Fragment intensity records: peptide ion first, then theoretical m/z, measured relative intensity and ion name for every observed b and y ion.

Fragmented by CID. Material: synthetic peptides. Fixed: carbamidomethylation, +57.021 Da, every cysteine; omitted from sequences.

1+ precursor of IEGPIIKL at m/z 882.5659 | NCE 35
260.197,4 <y2>
300.155,2 <b3>
373.281,9 <y3>
397.208,9 <b4>
486.365,1 <y4>
510.292,48 <b5>
583.418,12 <y5>
623.376,73 <b6>
640.439,100 <y6>
751.471,26 <b7>
769.482,16 <y7>

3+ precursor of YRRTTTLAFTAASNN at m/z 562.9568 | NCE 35
247.104,3 <y2>
289.164,1 <b4^2+>
320.172,1 <b2>
334.136,6 <y3>
390.212,1 <b6^2+>
405.173,3 <y4>
446.754,4 <b7^2+>
476.210,4 <y5>
476.273,4 <b3>
482.272,5 <b8^2+>
555.806,3 <b9^2+>
577.258,1 <y6>
577.320,1 <b4>
606.330,7 <b10^2+>
641.849,17 <b11^2+>
677.367,97 <b12^2+>
678.368,33 <b5>
684.349,1 <y13^2+>
720.883,40 <b13^2+>
724.326,4 <y7>
762.400,1 <y14^2+>
777.905,100 <b14^2+>
779.416,53 <b6>
795.363,1 <y8>
892.500,1 <b7>
908.447,1 <y9>
963.537,1 <b8>

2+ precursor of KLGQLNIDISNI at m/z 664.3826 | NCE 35
242.186,2 <b2>
246.145,11 <y2>
299.208,3 <b3>
333.177,26 <y3>
384.242,1 <b7^2+>
427.266,6 <b4>
441.756,1 <b8^2+>
446.261,8 <y4>
540.350,18 <b5>
541.814,11 <b10^2+>
561.288,20 <y5>
598.835,32 <b11^2+>
654.393,6 <b6>
674.372,6 <y6>
767.477,54 <b7>
788.415,10 <y7>
882.504,27 <b8>
901.499,8 <y8>
995.588,100 <b9>
1029.557,1 <y9>
1082.620,44 <b10>
1086.579,5 <y10>
1196.663,5 <b11>
1199.663,1 <y11>

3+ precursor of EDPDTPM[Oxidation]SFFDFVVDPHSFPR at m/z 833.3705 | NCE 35
245.077,6 <b2>
272.172,11 <y2>
322.169,10 <y5^2+>
342.130,2 <b3>
370.696,88 <y6^2+>
419.240,14 <y3>
428.209,24 <y7^2+>
457.157,11 <b4>
477.743,20 <y8^2+>
506.272,22 <y4>
527.277,31 <y9^2+>
558.204,59 <b5>
600.812,25 <y10^2+>
643.331,10 <y5>
655.257,6 <b6>
658.325,17 <y11^2+>
731.859,100 <y12^2+>
740.384,88 <y6>
802.292,21 <b7>
805.394,51 <y13^2+>
848.910,52 <y14^2+>
855.411,34 <y7>
889.324,10 <b8>
954.479,36 <y8>
996.920,5 <b17^2+>
1040.436,7 <b18^2+>
1053.548,11 <y9>
1078.991,30 <y18^2+>
1183.461,4 <b10>
1185.031,9 <y20^2+>
1200.616,16 <y10>
1298.488,9 <b11>
1315.643,2 <y11>
1445.557,7 <b12>
1462.711,4 <y12>
1544.625,2 <b13>
1609.780,1 <y13>
1643.693,4 <b14>
1696.812,1 <y14>
1758.720,6 <b15>

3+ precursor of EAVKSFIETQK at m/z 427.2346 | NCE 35
138.089,1 <y2^2+>
147.113,2 <y1>
201.087,1 <b2>
253.134,15 <y4^2+>
258.145,1 <b5^2+>
275.171,2 <y2>
309.676,37 <y5^2+>
331.679,1 <b6^2+>
376.219,21 <y3>
383.211,3 <y6^2+>
388.221,1 <b7^2+>
426.727,1 <y7^2+>
452.742,1 <b8^2+>
490.774,27 <y8^2+>
505.262,100 <y4>
515.282,1 <b5>
540.308,6 <y9^2+>
567.295,1 <b10^2+>
618.346,41 <y5>
662.351,1 <b6>
765.414,1 <y6>
852.446,1 <y7>
904.477,1 <b8>

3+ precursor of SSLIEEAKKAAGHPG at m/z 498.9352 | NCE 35
173.092,13 <y2>
175.071,4 <b2>
184.090,1 <y4^2+>
255.127,1 <y6^2+>
288.155,6 <b3>
310.151,2 <y3>
319.174,4 <y7^2+>
367.172,2 <y4>
383.222,2 <y8^2+>
401.239,3 <b4>
418.741,6 <y9^2+>
429.732,1 <b8^2+>
438.210,5 <y5>
483.262,12 <y10^2+>
493.779,1 <b9^2+>
509.247,7 <y6>
529.298,3 <b10^2+>
530.282,2 <b5>
547.783,36 <y11^2+>
564.817,1 <b11^2+>
593.327,1 <b12^2+>
604.325,70 <y12^2+>
637.342,3 <y7>
659.325,1 <b6>
660.867,89 <y13^2+>
661.857,100 <b13^2+>
704.383,6 <y14^2+>
710.383,1 <b14^2+>
730.362,2 <b7>
765.437,1 <y8>
836.474,1 <y9>
858.457,1 <b8>
965.516,1 <y10>
986.552,1 <b9>
1094.559,1 <y11>
1128.626,1 <b11>
1185.647,1 <b12>

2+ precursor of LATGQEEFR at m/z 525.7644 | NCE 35
175.119,2 <y1>
185.128,11 <b2>
286.176,8 <b3>
290.640,1 <y4^2+>
322.187,11 <y2>
343.198,1 <b4>
354.669,5 <y5^2+>
383.180,1 <y6^2+>
433.704,100 <y7^2+>
451.230,10 <y3>
469.222,10 <y8^2+>
471.256,5 <b5>
580.273,20 <y4>
600.299,4 <b6>
708.331,10 <y5>
729.341,4 <b7>
765.353,26 <y6>
866.400,55 <y7>
876.410,3 <b8>
937.437,4 <y8>

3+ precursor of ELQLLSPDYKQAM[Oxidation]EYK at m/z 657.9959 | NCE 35
243.134,1 <b2>
310.176,1 <y2>
329.149,1 <y5^2+>
371.193,3 <b3>
393.179,1 <y6^2+>
439.219,1 <y3>
457.226,1 <y7^2+>
484.277,3 <b4>
538.758,3 <y8^2+>
586.254,1 <y4>
594.319,1 <b10^2+>
597.361,3 <b5>
644.798,12 <y10^2+>
684.393,1 <b6>
688.314,100 <y11^2+>
693.867,1 <b12^2+>
744.856,41 <y12^2+>
781.445,1 <b7>
785.350,1 <y6>
801.398,23 <y13^2+>
831.906,1 <b14^2+>
865.427,14 <y14^2+>
896.472,1 <b8>
913.438,2 <b15^2+>
913.445,2 <y7>
1059.536,1 <b9>
1076.508,1 <y8>
1187.631,1 <b10>

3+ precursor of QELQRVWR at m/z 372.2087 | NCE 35
175.119,5 <y1>
181.103,1 <y2^2+>
230.637,2 <y3^2+>
258.108,3 <b2>
308.688,100 <y4^2+>
328.180,1 <b5^2+>
361.198,31 <y2>
371.193,1 <b3>
372.717,4 <y5^2+>
377.714,1 <b6^2+>
429.259,69 <y6^2+>
460.267,12 <y3>
470.754,1 <b7^2+>
493.780,7 <y7^2+>
499.251,1 <b4>
616.368,1 <y4>